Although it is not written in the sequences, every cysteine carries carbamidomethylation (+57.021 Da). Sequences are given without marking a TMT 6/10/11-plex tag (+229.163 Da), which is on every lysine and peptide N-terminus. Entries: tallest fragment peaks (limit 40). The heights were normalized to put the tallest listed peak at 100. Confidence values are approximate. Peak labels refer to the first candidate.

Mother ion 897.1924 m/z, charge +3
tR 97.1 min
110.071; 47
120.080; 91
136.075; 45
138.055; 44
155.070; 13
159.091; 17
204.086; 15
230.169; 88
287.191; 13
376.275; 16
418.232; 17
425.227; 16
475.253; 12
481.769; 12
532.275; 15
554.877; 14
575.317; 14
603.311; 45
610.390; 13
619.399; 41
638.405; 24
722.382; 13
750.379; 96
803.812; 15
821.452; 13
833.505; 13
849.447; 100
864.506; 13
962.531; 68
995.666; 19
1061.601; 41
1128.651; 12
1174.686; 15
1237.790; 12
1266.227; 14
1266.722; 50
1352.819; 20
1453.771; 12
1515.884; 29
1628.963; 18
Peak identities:
mz,ion
849.447,b7
750.379,b6
120.080,F immonium
230.169,intact tag
962.531,b8
136.075,Y immonium
603.311,b5
619.399,y6++
1061.601,b9
1515.884,y8
638.405,y3
1352.819,y7
995.666,y4
1628.963,y9
418.232,b2
1174.686,b10
532.275,b4
554.877,y5++
575.317,a5
610.390,y6-H2O++
287.191,b1
722.382,a6
821.452,a7
475.253,b3
1237.790,y6
Best match: GMGGAFVLVLYDEIKKYV - firm
Elemental formula: C119[13C]12H208N23[15N]3O31S; Calculated mass: 2688.5533 Da; Mass error: +0.8 ppm; Protein match: ADP/ATP translocase 1 (Slc25a4, P48962); Protein positions: 281-298; Order taken from the database: K16-V18

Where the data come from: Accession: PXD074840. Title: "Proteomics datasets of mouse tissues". Taxon: Mus musculus. Proteins were digested with trypsin. How were the spectra acquired? On Orbitrap Exploris 240, using HCD.